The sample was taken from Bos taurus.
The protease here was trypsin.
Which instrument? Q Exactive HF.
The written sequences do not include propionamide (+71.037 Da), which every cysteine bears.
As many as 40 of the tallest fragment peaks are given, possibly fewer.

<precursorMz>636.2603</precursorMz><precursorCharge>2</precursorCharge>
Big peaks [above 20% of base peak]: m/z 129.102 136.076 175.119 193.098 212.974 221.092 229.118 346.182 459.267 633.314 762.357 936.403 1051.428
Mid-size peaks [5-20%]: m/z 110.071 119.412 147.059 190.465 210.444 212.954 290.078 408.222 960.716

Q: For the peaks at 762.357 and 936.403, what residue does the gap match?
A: The gap comes to 174.046. The residue that fits is cysteine (C) with propionamide, residue mass 174.046.

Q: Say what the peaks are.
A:
y(1): 175.119
y(4): 346.182
y(5): 459.267
y(6): 633.314
y(7): 762.357
y(8): 936.403
y(9): 1051.428
b(2): 221.092
a(2): 193.098
internal DC: 290.078
imm. Y: 136.076

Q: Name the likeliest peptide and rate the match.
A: GYDCECLGGGR (99%)

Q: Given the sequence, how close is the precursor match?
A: Calc. m/z 636.2608, error -0.8 ppm.

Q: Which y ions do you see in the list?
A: y1, y4, y5, y6, y7, y8 and y9.

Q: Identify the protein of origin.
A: 14 kDa phosphohistidine phosphatase (PHPT1, Q32PA4), residues 68 to 78.

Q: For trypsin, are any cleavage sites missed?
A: None present.